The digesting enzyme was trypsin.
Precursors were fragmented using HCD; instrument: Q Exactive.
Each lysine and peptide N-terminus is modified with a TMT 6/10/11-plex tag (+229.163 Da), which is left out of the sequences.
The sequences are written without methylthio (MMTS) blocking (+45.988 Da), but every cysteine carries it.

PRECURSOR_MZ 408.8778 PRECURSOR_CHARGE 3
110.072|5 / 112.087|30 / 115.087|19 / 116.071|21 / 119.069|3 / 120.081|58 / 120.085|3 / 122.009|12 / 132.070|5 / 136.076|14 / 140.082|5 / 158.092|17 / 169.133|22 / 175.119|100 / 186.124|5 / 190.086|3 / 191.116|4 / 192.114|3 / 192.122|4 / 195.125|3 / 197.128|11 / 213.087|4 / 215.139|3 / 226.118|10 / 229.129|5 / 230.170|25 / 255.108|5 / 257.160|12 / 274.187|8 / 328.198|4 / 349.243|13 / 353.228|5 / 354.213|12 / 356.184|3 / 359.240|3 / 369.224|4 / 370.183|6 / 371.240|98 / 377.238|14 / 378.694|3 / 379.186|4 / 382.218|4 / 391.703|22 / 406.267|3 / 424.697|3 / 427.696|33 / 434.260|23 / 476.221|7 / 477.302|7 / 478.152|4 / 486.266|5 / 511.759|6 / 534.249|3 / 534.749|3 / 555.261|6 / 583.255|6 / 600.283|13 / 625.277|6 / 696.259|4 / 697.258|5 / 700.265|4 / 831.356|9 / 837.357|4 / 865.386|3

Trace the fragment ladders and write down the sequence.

In neutral form, the 3+ precursor at m/z 408.8778 has a mass of 1223.612 Da.

y series, reading in from the C-terminus, initial value water plus a proton (19.018):
y1 175.119: +156.101 = R
y2 274.187: +99.068 = V
y3 371.240: +97.053 = P
y4 486.266: +115.026 = D
Intact peptide (MH+) less the final y ion: 738.35 = an open gap

b ions: N-terminus first, starting mass one proton (1.007):
b1 377.238: +376.231 = F with the terminal +229.16
b2 434.260: +57.022 = G
b3 583.255: +148.995 = C(+45.99)

The complement of y 486.266 lies 156.11 from b 583.255: R

Peptide: FGCRDPVR | calculated mass: 1223.611 Da.

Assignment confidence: 0.99
What each peak is: immonium R-NH3 112.087 | immonium F 120.081 | y1-NH3 158.092 | int PV-CO 169.133 | y1 175.119 | y3++ 186.124 | int PV 197.128 | int DP 213.087 | cleaved tag 230.170 | y2-NH3 257.160 | y2 274.187 | a1 349.243 | y3-H2O 353.228 | y3-NH3 354.213 | b4++ 370.183 | y3 371.240 | b1 377.238 | a2 406.267 | y7++ 424.697 | b5++ 427.696 | b2 434.260 | b6++ 476.221 | int GCRD 478.152 | y4 486.266 | a3 555.261 | b3 583.255 | y7-NH3 831.356 | b5-NH3 837.357